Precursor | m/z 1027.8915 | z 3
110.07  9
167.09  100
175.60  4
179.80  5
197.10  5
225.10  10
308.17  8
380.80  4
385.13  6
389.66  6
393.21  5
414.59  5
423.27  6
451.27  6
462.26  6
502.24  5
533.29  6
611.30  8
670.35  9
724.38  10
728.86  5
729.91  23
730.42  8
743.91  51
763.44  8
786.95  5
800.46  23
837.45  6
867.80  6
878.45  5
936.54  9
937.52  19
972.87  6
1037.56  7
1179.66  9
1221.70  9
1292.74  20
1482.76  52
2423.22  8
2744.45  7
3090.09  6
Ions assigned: 462.26 (y4); 533.29 (y5); 670.35 (y6); 937.52 (y9); 1482.76 (y14); 1179.66 (y22++); 451.27 (b4); 611.30 (b5); 724.38 (b6); 837.45 (b7); 936.54 (b8); 1037.56 (b9); 1221.70 (b11); 1292.74 (b12); 743.91 (b13++); 800.46 (b14++); 225.10 (internal-SH); 308.17 (internal-H(cam)L); 385.13 (internal-SHC(cam)); 110.07 (imm(H))
Peptide call: LLSHC(cam)LLVTLAAH(cam)LPAEFTPAVHASLDK, highly likely
Elemental formula: C140H225N37O39S
Calculated mass: 3080.6481 Da
Mass error: +1.5 ppm
Share of listed intensity explained: 55%
Bond coverage: 14 of 27
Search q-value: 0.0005
Protein's organism: Homo sapiens
Residues the ladder does not order: L1-H4, L10-A11, P15-T19, P20-V22, S25-K28

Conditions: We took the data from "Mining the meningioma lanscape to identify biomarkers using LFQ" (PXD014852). Source organism: Homo sapiens. Snap-frozen tissue washed in PBS, lysed in 8 M urea with sonication, trypsin digested, C18 cleanup; 1 µg peptides on nano-LC Q Exactive, 240 min gradient, label-free DDA. The peptides result from digestion with trypsin. Run on Q Exactive, fragmented with HCD.